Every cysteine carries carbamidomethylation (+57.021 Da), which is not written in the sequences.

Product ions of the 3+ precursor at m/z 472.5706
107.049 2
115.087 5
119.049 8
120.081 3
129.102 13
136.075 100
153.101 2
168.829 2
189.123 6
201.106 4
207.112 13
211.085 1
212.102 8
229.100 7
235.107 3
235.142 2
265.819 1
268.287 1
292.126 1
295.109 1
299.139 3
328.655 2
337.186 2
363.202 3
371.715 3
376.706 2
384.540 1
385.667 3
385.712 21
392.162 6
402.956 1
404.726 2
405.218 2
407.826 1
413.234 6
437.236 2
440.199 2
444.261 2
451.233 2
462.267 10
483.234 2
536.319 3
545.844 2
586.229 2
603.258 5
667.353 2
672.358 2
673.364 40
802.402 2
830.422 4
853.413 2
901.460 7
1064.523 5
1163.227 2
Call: SFKVPNPMYYVA (confidence 99%)
Mods: none
Mass error: -3.9 ppm
Bonds covered: 8 of 11
Order not fixed by the main ion series: S1-F2, P5-N6, V11-A12
Annotated peaks: 189.123 -> y2 | 235.107 -> b2 | 363.202 -> b3 | 462.267 -> b4 | 673.364 -> b6 | 337.186 -> b6²⁺ | 385.712 -> b7²⁺ | 901.460 -> b8 | 451.233 -> b8²⁺ | 1064.523 -> b9 | 444.261 -> b4-H2O | 376.706 -> b7-H2O²⁺ | 207.112 -> a2 | 201.106 -> PM-CO internal | 212.102 -> PN internal | 229.100 -> PM internal | 295.109 -> MY internal | 392.162 -> PMY internal | 440.199 -> PNPM internal | 603.258 -> PNPMY internal | 120.081 -> imm(F) | 136.075 -> imm(Y)

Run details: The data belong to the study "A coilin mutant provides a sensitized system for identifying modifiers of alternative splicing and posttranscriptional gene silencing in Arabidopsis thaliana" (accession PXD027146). Source species: Arabidopsis thaliana. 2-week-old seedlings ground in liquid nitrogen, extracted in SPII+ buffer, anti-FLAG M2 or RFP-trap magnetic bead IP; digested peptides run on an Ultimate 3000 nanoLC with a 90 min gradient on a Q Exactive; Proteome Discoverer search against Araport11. Sample conditions: strain: Col-0; material: seedlings; time: 2 weeks old. Proteins were digested with trypsin. Which instrument and fragmentation? Q Exactive and HCD.